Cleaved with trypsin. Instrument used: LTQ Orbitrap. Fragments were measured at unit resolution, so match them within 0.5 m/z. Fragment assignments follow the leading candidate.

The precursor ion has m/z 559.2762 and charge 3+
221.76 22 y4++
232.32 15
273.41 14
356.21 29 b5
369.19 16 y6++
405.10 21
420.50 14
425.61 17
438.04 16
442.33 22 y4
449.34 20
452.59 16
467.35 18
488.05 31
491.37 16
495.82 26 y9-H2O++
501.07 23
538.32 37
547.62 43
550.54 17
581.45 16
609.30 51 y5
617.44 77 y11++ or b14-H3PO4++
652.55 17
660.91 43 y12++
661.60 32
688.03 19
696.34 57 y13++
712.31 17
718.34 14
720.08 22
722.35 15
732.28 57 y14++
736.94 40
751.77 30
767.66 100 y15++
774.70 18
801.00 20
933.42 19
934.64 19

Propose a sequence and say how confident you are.
#1 AAAAASPQVTAQS[Phospho]PLGR | 99%

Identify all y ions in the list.
y4, y5, y6, y12, y13, y14 and y15.

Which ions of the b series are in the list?
b5.

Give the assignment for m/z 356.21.
m/z 356.21 represents b5, namely the first 5 residues (AAAAA), charge 1+.